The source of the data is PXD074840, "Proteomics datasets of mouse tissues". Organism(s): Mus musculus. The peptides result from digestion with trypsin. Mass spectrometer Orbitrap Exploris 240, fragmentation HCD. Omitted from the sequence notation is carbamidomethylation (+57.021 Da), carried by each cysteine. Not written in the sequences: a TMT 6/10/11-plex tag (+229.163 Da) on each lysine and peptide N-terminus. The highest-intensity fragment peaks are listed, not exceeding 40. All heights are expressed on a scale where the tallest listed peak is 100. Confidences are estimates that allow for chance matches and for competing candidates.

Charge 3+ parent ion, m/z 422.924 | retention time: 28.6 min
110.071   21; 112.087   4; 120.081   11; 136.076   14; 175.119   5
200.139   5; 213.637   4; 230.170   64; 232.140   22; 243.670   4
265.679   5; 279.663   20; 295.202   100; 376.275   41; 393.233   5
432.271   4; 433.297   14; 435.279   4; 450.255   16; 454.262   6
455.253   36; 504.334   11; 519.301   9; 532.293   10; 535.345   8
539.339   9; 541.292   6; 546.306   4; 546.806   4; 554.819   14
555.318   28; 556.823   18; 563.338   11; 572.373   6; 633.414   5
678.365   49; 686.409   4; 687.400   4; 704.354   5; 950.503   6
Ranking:
- YGLDGRK (prob. 0.95)
Modified residues: only the fixed ones | Matched intensity: 53% | Protein: Alpha-2-macroglobulin receptor-associated protein (Lrpap1, P55302) | Organism: Mus musculus | Measured neutral mass: 1265.750 Da | Residues whose order the peaks leave open: G5-R6
Peak labels:
y1 +K 376.275
y3^2+ +GR 295.202
b1 +Y 393.233
b2 +G 450.255
b3 +L 563.338
b4 +D 678.365
y3-NH3 572.373
y4-H2O 686.409
y4-NH3 687.400
a3 535.345
imm R-NH3 112.087
imm Y 136.076
intact tag 230.170